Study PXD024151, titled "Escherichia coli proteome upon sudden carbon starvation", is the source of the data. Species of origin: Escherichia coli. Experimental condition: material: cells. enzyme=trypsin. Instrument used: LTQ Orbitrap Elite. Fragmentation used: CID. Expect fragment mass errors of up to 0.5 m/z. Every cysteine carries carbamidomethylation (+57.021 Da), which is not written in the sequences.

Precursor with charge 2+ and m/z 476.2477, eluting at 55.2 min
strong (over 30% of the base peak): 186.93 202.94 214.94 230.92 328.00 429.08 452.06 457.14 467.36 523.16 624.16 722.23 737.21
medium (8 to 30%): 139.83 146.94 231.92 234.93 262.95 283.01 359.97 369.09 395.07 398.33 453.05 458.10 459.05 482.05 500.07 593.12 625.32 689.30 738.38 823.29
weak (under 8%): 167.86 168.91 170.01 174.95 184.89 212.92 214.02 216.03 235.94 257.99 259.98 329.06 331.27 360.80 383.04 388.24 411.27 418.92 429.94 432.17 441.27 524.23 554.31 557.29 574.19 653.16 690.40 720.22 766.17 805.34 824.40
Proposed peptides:
#1 DVLTAGYGR, probability 90%
Formula: C41H66N12O14; Intensity explained: 51%; Cleavages seen: 6 of 8; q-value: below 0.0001; Taxon: Escherichia coli; Neutral mass: 950.481 Da; Order taken from the database: D1-V2, Y7-G8
Ion assignments:
174.95	y1
186.93	a2
214.94	b2
328.00	b3
369.09	y7^2
395.07	y3
429.08	b4
429.94	b4 M+1
452.06	y4
453.05	y4 M+1
467.36	parent-18^2
482.05	b5-18
500.07	b5
523.16	y5
524.23	y5 M+1
557.29	b6
624.16	y6
625.32	y6 M+1
737.21	y7
738.38	y7 M+1